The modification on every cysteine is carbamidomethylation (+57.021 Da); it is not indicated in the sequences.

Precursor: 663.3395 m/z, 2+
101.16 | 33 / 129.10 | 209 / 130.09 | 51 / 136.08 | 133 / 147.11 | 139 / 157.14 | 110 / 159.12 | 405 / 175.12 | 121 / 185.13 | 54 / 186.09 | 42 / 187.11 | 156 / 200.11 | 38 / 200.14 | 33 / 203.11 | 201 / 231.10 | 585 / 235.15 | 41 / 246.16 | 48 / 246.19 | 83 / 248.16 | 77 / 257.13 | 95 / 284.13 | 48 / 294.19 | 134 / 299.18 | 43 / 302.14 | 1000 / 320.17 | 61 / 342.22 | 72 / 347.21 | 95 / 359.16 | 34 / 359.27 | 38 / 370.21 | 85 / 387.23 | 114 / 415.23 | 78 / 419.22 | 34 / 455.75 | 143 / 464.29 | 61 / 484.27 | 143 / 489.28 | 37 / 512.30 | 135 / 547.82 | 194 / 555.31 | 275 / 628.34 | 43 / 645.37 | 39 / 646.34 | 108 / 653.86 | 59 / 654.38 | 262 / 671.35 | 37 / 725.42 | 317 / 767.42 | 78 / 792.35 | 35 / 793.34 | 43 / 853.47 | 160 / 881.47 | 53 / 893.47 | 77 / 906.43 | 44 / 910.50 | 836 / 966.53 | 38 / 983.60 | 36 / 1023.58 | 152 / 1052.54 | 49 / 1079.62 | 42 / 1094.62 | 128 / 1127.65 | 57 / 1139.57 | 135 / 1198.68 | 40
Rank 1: SVSGNNGGYMIVK
Probability: 99%
Modifications: none | Monoisotopic mass: 1324.6445 Da | Error: +15.0 ppm | Share of listed intensity explained: 18% | Cleavages seen: 7 of 12 | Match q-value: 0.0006 | Order not shown by the fragments: S1-V2, G4-N5, G7-M10
Fragment ions: y1 +K at 147.11, y2 +V at 246.19, y3 +I at 359.27, y7 at 767.42, y8 +N at 881.47, y10 +GN at 1052.54, y11 +S at 1139.57, b2 +SV at 187.11, y1-H2O at 129.10, y1-NH3 at 130.09, a2 at 159.12, Imm-Y at 136.08

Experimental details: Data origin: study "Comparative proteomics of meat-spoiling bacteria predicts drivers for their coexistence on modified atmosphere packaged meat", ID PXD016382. Sample conditions: material: bacterial cells; medium: meat simulation medium; time: exponential growth phase. Digest: trypsin. Which instrument and fragmentation? Q Exactive HF-X and HCD.